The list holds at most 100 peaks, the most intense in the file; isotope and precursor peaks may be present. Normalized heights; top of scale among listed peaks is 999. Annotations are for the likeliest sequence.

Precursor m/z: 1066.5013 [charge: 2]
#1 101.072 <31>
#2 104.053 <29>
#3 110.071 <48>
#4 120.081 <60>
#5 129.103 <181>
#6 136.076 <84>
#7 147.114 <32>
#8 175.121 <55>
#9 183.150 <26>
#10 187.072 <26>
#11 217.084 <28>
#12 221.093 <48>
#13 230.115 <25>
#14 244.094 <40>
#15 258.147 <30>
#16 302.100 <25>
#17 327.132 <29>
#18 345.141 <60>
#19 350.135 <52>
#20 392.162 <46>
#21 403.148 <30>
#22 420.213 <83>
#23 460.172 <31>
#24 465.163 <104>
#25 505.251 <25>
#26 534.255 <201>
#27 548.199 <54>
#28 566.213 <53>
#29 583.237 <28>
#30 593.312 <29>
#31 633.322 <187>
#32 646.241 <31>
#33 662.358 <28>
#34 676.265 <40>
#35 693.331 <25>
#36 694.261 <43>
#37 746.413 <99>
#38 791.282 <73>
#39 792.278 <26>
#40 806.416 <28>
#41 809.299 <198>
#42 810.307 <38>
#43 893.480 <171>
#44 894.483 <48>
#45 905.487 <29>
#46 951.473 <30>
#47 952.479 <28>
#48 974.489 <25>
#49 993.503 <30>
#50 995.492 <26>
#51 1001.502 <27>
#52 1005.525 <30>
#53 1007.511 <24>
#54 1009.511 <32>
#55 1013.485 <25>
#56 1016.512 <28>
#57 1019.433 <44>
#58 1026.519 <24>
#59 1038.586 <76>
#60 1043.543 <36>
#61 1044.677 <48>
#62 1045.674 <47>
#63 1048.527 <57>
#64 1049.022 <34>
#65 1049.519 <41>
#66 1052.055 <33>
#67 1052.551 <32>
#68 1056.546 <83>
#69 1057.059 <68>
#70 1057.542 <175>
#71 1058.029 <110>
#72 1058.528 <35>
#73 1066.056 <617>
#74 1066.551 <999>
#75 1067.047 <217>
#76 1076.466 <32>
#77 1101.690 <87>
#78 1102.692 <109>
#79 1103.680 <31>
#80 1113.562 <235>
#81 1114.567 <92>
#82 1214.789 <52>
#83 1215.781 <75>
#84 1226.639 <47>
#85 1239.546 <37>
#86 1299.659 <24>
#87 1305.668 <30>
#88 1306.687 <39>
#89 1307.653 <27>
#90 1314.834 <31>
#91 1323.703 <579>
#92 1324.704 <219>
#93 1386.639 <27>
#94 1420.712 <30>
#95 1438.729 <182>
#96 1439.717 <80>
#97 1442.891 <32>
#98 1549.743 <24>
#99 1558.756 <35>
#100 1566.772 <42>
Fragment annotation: y1 +K = 147.114, y4 +GSE = 420.213, y5 +N = 534.255, y6 +V = 633.322, y7 +I = 746.413, y8 +F = 893.480, y9 +Y = 1056.546, y10 +G = 1113.562, y11 +L = 1226.639, y12 +P = 1323.703, y12(2+) = 662.358, y13 +D = 1438.729, y14 +Q = 1566.772, b2 +YG = 221.093, b3 +E = 350.135, b4 +D = 465.163, b5 +T = 566.213, b6 +Q = 694.261, b7 +D = 809.299, b9 +PL = 1019.433, b10 +G = 1076.466, b11 +Y = 1239.546, y1-H2O = 129.103, y2-H2O = 258.147, y12-H2O = 1305.668, y12-NH3 = 1306.687, y13-H2O = 1420.712, y14-NH3 = 1549.743, b5-H2O = 548.199, b6-H2O = 676.265, b7-H2O = 791.282, int. GE = 187.072, int. DT = 217.084, int. TQ = 230.115, int. QD = 244.094, int. GED = 302.100, int. DTQ-H2O = 327.132, int. DTQ = 345.141, int. GEDT = 403.148, int. DTQD = 460.172, imm Q = 101.072, imm F = 120.081, imm Y = 136.076, b7 M+1 = 810.307, y8 M+1 = 894.483, y10 M+1 = 1114.567, y12 M+1 = 1324.704
Sequences that fit: {"YGEDTQDPLGYFIVNGSEK": "high, 99%"}
PTMs: none
Molecular formula: C95H138N22O34
Matched intensity: 50%
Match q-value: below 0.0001
Protein: DNA-directed RNA polymerase (rpoB2, Q6LXJ0)
Residues: 139-157

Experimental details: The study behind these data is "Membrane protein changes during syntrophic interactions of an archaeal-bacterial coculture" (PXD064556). The study covers Nitratidesulfovibrio vulgaris str. Hildenborough and Methanococcus maripaludis S2. Sample conditions: material: whole cells; medium: CCMA medium, anaerobic, 37 °C; time: stationary phase. Proteins were subjected to digestion with trypsin. Measured on Orbitrap Exploris 480 (HCD).